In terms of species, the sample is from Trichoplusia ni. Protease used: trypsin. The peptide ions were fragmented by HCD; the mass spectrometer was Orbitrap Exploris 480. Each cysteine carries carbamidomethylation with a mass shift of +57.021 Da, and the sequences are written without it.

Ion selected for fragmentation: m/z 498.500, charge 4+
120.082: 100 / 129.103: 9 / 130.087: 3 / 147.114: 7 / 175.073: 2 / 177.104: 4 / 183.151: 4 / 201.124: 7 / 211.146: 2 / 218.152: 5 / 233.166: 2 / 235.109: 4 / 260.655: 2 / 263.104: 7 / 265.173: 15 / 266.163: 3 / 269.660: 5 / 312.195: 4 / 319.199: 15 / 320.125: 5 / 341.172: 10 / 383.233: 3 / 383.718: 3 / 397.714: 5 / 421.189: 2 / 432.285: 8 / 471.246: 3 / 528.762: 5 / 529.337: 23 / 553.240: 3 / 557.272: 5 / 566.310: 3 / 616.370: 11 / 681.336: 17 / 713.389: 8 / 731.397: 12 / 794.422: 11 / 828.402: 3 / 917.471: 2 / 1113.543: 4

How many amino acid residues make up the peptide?
The peptide has 18 residues.

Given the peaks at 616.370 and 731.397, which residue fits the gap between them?
A residue mass of 115.027, that of aspartate (D), matches the observed gap of 115.027.

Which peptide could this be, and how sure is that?
KHNSVDIFDGFDSPLTAK
Confidence: 99%

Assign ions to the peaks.
120.082 [immonium F] | 129.103 [y1-H2O] | 130.087 [y1-NH3] | 147.114 [y1] | 183.151 [int. PL-CO] | 201.124 [y2-NH3] | 211.146 [int. PL] | 218.152 [y2] | 235.109 [int. FD-CO] | 263.104 [int. FD] | 265.173 [y5(2+)] | 266.163 [b2] | 312.195 [int. PLT] | 319.199 [y3] | 320.125 [int. FDG] | 341.172 [b6(2+)] | 383.233 [int. PLTA] | 397.714 [b7(2+)] | 432.285 [y4] | 471.246 [b8(2+)] | 528.762 [b9(2+)] | 529.337 [y5] | 557.272 [b10(2+)] | 566.310 [b5] | 616.370 [y6] | 681.336 [b6] | 713.389 [y7-H2O] | 731.397 [y7] | 794.422 [b7] | 828.402 [b15-NH3(2+)] | 917.471 [y9-H2O] | 1113.543 [b10]